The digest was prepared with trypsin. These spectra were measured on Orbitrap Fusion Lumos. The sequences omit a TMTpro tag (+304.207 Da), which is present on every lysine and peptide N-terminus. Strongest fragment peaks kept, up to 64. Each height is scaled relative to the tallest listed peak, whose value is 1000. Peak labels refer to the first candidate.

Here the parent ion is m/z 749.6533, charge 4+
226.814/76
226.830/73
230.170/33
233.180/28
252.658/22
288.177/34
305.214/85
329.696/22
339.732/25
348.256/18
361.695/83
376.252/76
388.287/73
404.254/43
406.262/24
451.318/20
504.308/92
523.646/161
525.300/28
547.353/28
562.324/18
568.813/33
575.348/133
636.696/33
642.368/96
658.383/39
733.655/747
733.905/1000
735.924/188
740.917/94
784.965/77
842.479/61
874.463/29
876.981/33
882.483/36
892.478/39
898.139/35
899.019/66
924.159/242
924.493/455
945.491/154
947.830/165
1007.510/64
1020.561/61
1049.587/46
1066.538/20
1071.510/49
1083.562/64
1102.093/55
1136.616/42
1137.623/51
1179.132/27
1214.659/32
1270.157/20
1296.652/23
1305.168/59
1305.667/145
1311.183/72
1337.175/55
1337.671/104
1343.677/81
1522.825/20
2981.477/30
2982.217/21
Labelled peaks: 339.732: y3^2, 404.254: y4^2, 1049.587: y6, 525.300: y6^2, 1136.616: y7, 568.813: y7^2, 784.965: y8^2, 523.646: y8^3, 842.479: y9^2, 899.019: y10^2, 642.368: y11^3, 1020.561: y12^2, 1102.093: y13^2, 1137.623: y14^2, 376.252: b1, 504.308: b2, 575.348: b3, 1071.510: b7, 658.383: b4-CH4SO, 892.478: b6-CH4SO, 1007.510: b7-CH4SO, 348.256: a1, 547.353: a3, 733.655: prec-CH4SO^4, 305.214: tag ion, 733.905: prec-CH4SO^4 isotope
Peptide: AQAM(ox)AYDQIDKSP(ox)EEKAR
Est. probability: 75%